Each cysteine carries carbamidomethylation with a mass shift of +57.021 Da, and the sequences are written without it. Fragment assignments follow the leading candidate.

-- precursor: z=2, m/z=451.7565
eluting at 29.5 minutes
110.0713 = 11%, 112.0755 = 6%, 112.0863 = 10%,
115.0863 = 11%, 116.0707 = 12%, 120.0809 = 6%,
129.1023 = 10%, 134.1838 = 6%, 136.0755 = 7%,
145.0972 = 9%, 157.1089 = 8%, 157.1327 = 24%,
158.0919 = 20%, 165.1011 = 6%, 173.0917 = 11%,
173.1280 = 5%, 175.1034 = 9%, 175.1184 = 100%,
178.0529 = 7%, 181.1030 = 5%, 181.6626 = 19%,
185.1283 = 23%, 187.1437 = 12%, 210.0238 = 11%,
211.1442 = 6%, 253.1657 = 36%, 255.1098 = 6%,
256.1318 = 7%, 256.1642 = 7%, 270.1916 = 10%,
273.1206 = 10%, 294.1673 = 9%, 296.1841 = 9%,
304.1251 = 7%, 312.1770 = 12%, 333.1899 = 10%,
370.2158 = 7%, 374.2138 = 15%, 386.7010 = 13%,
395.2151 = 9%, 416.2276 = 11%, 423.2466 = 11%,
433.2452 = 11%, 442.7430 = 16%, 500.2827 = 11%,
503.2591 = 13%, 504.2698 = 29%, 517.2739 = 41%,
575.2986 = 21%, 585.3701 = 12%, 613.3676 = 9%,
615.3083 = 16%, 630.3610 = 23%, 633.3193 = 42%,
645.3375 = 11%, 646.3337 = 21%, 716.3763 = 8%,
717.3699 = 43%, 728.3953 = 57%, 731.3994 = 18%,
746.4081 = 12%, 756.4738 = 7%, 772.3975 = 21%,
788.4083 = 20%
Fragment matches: 175.1184 y1 | 728.3953 b6 | 633.3193 y5 | 253.1657 b2-17 | 504.2698 y4 | 772.3975 y6-17 | 158.0919 y1-17 | 615.3083 y5-18 | 386.7010 y6-17^2 | 585.3701 a5 | 500.2827 b4 | 273.1206 y2-17 | 270.1916 b2 | 112.0863 immonium R-17 | 613.3676 b5 | 395.2151 y6^2 | 157.1089 y1-18
Candidate peptides:
  LRETLDR, 0.99
Modifications: none; Calculated monoisotopic mass: 901.4981 Da; Precursor error: +0.4 ppm; Backbone bonds with an ion: 6 of 6; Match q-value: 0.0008; Neutral mass: 901.498 Da; Residues whose order the peaks leave open: none

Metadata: The sample comes from Mycobacterium tuberculosis H37Rv. Peptides were produced with trypsin as the protease. Acquisition instrument: Orbitrap Eclipse.